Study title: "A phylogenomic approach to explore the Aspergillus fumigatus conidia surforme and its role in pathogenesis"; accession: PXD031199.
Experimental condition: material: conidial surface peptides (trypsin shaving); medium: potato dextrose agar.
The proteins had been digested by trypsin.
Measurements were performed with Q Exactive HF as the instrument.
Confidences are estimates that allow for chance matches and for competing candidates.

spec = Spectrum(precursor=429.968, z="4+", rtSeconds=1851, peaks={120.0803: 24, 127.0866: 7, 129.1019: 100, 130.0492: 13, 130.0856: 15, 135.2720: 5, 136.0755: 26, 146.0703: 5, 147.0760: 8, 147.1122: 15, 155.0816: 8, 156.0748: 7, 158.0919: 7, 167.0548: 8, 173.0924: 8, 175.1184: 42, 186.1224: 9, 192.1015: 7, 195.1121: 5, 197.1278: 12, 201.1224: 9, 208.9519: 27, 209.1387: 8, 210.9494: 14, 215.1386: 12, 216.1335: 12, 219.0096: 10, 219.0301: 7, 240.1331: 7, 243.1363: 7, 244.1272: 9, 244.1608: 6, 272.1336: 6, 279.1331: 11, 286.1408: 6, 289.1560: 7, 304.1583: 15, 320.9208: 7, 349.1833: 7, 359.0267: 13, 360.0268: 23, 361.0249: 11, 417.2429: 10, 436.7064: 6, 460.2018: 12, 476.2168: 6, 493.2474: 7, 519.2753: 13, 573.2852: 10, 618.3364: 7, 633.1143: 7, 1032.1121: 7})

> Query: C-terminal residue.
Arginine, written R.

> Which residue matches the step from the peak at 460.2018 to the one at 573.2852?
The spacing of 113.0834 matches leucine or isoleucine (L/I), whose residue mass is 113.0841.

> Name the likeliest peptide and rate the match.
SKEDLAERQENLER (confidence 0.99)

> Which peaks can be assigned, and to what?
{"158.09": "y1-NH3", "173.09": "b3++", "175.12": "y1", "216.13": "b2", "304.16": "y2", "417.24": "y3", "460.20": "b4", "573.29": "b5"}